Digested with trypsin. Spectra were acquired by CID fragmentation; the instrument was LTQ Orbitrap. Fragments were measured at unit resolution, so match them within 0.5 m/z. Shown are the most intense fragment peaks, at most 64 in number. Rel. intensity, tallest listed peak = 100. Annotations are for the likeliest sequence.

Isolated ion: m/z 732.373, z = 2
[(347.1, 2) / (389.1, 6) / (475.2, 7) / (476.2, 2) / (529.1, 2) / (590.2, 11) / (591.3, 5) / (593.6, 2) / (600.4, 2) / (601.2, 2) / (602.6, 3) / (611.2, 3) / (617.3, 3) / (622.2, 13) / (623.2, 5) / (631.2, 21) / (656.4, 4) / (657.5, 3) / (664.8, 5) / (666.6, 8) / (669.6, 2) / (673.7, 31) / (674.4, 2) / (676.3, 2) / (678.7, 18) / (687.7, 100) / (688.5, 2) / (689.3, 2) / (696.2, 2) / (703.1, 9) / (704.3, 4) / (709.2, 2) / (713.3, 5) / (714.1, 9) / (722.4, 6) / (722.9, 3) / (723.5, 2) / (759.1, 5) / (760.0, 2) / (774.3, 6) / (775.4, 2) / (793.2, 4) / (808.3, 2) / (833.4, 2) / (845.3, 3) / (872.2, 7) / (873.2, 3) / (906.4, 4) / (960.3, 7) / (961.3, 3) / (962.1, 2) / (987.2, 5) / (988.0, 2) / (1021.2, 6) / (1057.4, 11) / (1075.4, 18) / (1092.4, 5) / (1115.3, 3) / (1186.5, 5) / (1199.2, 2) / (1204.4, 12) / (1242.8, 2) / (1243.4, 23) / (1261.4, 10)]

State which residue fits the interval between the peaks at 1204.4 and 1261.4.
The spacing comes out at 57.0. That corresponds to glycine (G), residue mass 57.0.

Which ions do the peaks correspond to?
389.1 (y4), 611.2 (y12^2), 622.2 (b12-H2O^2), 631.2 (b12^2), 687.7 (b13^2), 808.3 (b7), 906.4 (y9), 1057.4 (b10-H2O), 1075.4 (b10), 1092.4 (y11), 1186.5 (b11-H2O), 1204.4 (b11), 1243.4 (b12-H2O), 1261.4 (b12)

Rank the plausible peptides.
ELEGELHGPIEGLA
How sure: near certain, 99%

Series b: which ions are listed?
b7, b10, b11, b12 and b13.

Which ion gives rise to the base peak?
Identity of m/z 687.7: b13^2 - the first 13 residues (ELEGELHGPIEGL), charge 2+.

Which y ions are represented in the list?
y4, y9, y11 and y12.

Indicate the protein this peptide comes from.
DUF3209 family protein (VNG_1562H, Q9HPM5, Halobacterium salinarum), residues 31 to 44.